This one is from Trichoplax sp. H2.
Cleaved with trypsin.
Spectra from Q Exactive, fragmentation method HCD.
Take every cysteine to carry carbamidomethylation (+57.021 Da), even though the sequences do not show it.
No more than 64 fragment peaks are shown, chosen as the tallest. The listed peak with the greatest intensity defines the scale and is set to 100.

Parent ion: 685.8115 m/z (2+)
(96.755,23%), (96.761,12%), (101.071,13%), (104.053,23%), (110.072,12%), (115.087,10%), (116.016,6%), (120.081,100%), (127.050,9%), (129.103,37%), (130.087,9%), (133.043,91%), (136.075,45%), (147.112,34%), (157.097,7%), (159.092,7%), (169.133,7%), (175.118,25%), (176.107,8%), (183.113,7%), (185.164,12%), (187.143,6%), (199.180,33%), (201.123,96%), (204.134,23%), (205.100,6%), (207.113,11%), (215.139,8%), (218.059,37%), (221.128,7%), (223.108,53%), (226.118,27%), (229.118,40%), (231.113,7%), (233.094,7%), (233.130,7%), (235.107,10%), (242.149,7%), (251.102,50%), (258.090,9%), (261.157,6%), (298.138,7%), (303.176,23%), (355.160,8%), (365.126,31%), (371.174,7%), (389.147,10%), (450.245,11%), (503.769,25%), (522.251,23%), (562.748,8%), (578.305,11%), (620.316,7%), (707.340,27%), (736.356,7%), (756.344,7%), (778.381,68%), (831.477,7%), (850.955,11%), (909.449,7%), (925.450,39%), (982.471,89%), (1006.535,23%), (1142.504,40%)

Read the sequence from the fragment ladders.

A neutral mass of 1369.608 Da follows from the precursor at m/z 685.8115 with charge 2+.

y series from the C-terminal end, starting value H2O + H+ (19.018):
y1 175.118: +156.100 = R
y 303.176: +128.058 = perhaps Q, or A + G (order unknown)
y 450.245: +147.069 = F
y 578.305: +128.060 = Q
y 707.340: +129.035 = E
y 778.381: +71.041 = A
y 925.450: +147.069 = F
y 982.471: +57.021 = G
y 1142.504: +160.033 = C(+57.02)
Gap from the last y ion to MH+: 228.11 = perhaps D + L/I, or E + V, or M + P (order unknown)

From the N-terminus, the b series, with one proton (1.007) as its origin:
b2 229.118: +228.111 = perhaps D + L/I, or E + V, or M + P (order unknown)
b3 389.147: +160.029 = C(+57.02)

These steps get as far as [gap 228.111]CGFAEQF[gap 128.058]R, leaving the gaps open.

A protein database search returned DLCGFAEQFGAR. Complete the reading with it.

Gap 228.111 -> DL (228.111)
Gap 128.058 -> GA (128.059)
Whole peptide: calculated 1369.608 Da, measured 1369.608.

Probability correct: 99%
Fragment assignments: y1 = 175.12, y3 = 303.18, y4 = 450.25, y5 = 578.31, y6 = 707.34, y7 = 778.38, y8 = 925.45, y9 = 982.47, y10 = 1142.50, b2 = 229.12, b3 = 389.15, y10-H2O 2+ = 562.75, a2 = 201.12, internal CG = 218.06, internal CGF = 365.13, imm Q = 101.07, imm F = 120.08, imm C(cam) = 133.04